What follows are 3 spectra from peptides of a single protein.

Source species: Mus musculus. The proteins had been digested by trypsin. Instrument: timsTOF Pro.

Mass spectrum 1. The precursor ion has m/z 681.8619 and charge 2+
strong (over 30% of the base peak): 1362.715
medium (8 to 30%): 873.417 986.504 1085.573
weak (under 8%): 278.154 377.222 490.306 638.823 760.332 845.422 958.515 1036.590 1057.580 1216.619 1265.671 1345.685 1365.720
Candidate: PNDNRYLLVMK
Certainty: confident, 99%
Peaks accounted for: y2 +MK = 278.154, y3 +V = 377.222, y4 +L = 490.306, y8 = 1036.590, y10 +ND = 1265.671, b6 = 760.332, b7 +L = 873.417, b8 +L = 986.504, b9 +V = 1085.573, b10 +M = 1216.619, a7 = 845.422, a8 = 958.515, a9 = 1057.580, parent = 1362.715

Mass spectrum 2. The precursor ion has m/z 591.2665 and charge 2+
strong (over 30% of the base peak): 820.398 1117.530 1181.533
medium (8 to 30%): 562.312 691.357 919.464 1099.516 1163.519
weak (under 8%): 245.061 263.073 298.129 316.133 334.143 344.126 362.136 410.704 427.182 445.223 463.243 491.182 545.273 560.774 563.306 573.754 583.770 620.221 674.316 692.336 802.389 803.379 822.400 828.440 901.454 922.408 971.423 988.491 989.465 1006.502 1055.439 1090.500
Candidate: (fo)-M(ox)SVEEVC(cam)RK
Certainty: probable, 90%
Peaks accounted for: y3 +C(cam)RK = 463.243, y4 +V = 562.312, y5 +E = 691.357, y6 +E = 820.398, y6++ = 410.704, y7 +V = 919.464, y8 +S = 1006.502, b2 +(fo)-M(ox)S = 263.073, b3 +V = 362.136, b4 +E = 491.182, b5 +E = 620.221, y5-NH3 = 674.316, y6-H2O = 802.389, y6-NH3 = 803.379, y7-H2O = 901.454, y8-H2O = 988.491, y8-NH3 = 989.465, b2-H2O = 245.061, b3-H2O = 344.126, b4-CH4SO = 427.182, b8-CH4SO = 971.423, a3 = 334.143, parent = 1181.533

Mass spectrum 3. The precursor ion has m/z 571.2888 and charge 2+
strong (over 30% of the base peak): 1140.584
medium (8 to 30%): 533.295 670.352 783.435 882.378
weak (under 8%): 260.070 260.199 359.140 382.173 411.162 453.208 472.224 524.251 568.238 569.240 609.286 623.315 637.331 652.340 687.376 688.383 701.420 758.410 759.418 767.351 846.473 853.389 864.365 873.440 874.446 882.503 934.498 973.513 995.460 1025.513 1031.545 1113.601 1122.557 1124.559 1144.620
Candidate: (fo)-AC(cam)VIHGTDLK
Certainty: probable, 85%
Runners-up: other (unlikely, 15%)
Peaks accounted for: y2 +LK = 260.199, y5 +GTD = 533.295, y6 +H = 670.352, y7 +I = 783.435, y8 +V = 882.503, b2 +(fo)-AC(cam) = 260.070, b3 +V = 359.140, b4 +I = 472.224, b5 +H = 609.286, b7 +GT = 767.351, b8 +D = 882.378, b9 +L = 995.460, y6-H2O = 652.340, y9-NH3 = 1025.513, b8-H2O = 864.365, int(HGTD) = 411.162

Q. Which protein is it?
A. Sodium/potassium-transporting ATPase subunit alpha-3 (Atp1a3, Q6PIC6).

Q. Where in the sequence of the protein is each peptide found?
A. MSVEEVCRK (36-44), PNDNRYLLVMK (488-498), ACVIHGTDLK (652-661).

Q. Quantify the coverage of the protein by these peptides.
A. The sequence coverage is 30 of 1013 residues, equal to 3%.